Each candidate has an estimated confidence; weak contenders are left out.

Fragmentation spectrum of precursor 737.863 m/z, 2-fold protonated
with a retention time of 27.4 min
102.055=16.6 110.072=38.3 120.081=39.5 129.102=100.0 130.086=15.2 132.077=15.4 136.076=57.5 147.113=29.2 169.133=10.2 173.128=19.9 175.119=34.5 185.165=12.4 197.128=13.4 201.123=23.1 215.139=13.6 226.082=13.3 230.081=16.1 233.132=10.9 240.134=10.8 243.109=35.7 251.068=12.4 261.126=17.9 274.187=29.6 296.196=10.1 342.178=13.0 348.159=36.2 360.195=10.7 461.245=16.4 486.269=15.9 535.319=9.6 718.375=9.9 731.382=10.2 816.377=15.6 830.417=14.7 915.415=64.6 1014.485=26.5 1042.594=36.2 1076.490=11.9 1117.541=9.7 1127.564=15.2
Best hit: SIM[+15.9949]LVGNEEPDVR (99%)
Modified residues: oxidation on M3; Monoisotopic mass: 1473.7133 Da; Observed mass: 1473.711 Da; Order not shown by the fragments: S1-I2, G6-N7, P10-D11
Identified fragments:
102.055=16.6(imm. E) 110.072=38.3(unknown) 120.081=39.5(unknown) 129.102=100.0(unknown) 130.086=15.2(unknown) 132.077=15.4(unknown) 136.076=57.5(unknown) 147.113=29.2(unknown) 169.133=10.2(unknown) 173.128=19.9(a2+) 175.119=34.5(y1+) 185.165=12.4(unknown) 197.128=13.4(unknown) 201.123=23.1(b2+) 215.139=13.6(unknown) 226.082=13.3(unknown) 230.081=16.1(unknown) 233.132=10.9(unknown) 240.134=10.8(unknown) 243.109=35.7(unknown) 251.068=12.4(unknown) 261.126=17.9(unknown) 274.187=29.6(y2+) 296.196=10.1(unknown) 342.178=13.0(unknown) 348.159=36.2(b3+) 360.195=10.7(internal M[+15.9949]LV) 461.245=16.4(b4+) 486.269=15.9(y4+) 535.319=9.6(unknown) 718.375=9.9(unknown) 731.382=10.2(b7+) 816.377=15.6(unknown) 830.417=14.7(unknown) 915.415=64.6(y8+) 1014.485=26.5(y9+) 1042.594=36.2(unknown) 1076.490=11.9(unknown) 1117.541=9.7(unknown) 1127.564=15.2(y10+)

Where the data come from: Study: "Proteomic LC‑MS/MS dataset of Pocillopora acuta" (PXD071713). Organism of origin: Pocillopora acuta. Experimental condition: material: whole larvae (pool of 10); time: planula larva. enzyme=trypsin. Peptides were fragmented with HCD and the spectra were recorded on Q Exactive HF.